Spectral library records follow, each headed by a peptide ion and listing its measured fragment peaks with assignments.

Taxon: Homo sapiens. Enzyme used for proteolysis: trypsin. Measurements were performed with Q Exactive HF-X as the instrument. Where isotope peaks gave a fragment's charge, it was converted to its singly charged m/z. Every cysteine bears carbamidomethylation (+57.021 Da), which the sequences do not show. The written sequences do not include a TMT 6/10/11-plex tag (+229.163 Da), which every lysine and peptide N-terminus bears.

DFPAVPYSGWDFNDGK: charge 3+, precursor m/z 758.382
110.071/7
120.081/16 imm(F)
136.076/10 imm(Y)
159.092/34 imm(W)
175.119/4
230.170/32 tag ion
233.128/25 int. PY-CO
235.108/4
248.180/5
261.123/13 int. PY
301.244/4
302.113/5 int. WD
329.239/4
330.141/6
345.197/13 b1
348.155/10 int. PYS
359.213/4
376.276/28 y1
387.166/5
405.176/4 int. PYSG
433.298/46 y2
446.167/6 int. SGWD
464.272/7 a2
472.296/5
489.360/14
492.267/28 b2
505.318/6
548.326/19 y3
563.261/5
589.320/13 b3
632.362/16 a4
645.341/4 y4-NH3
660.359/100 b4
706.283/7 int. PYSGWD
731.431/31
809.437/18 y5
924.464/19 y6
1167.565/4 y8
1254.595/5 y9
1945.005/5
Probability correct: 99%

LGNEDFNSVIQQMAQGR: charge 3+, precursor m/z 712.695
102.055/14 imm(E)
104.053/15 imm(M)
110.071/19
120.081/61 imm(F)
136.076/20
166.086/12
175.119/18 y1
229.118/9
230.170/49 tag ion
232.140/12 y2
248.180/57
277.118/21
343.254/14 b1
360.199/12 y3
376.275/22
431.236/16 y4
562.276/18 y5
571.340/15
600.394/11
642.375/11
643.361/17 b4
690.335/20 y6
758.388/69 b5
771.420/17
772.403/9
801.367/9 y7-NH3
818.393/32 y7
900.461/56
905.455/25 b6
931.477/37 y8
1019.498/13 b7
1031.499/19
1088.521/43 b8-H2O
1106.532/23 b8
1182.771/11
1960.222/11
1962.226/16
2033.297/16
2118.353/100
2136.373/32
Probability correct: 99%

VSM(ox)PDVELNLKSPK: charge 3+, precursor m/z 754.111
101.071/3
102.055/3 imm(E)
110.071/8
120.081/3
136.076/4
138.055/3
175.119/6
213.965/5
230.170/34 tag ion
248.181/4
301.243/10 a1
329.238/8 b1
376.275/13 y1
388.276/3 a2
416.270/5 b2
473.329/17 y2
499.308/4 b3-CH4SO
560.361/9 y3
563.306/3 b3
711.388/6 b5-CH4SO
727.112/3
917.619/7 y4
939.499/4 b7-CH4SO
1030.705/4 y5
1144.744/5 y6
1257.830/7 y7
1485.943/8 y9
1636.966/5 b11-CH4SO
1697.016/17
1724.001/3 b12-CH4SO
1755.042/4
1762.109/5
1868.094/8 y13-CH4SO
1968.167/3
2022.181/4
2039.196/38
2105.194/3
2179.297/5
2196.322/100
2260.329/18 p
Probability correct: 99%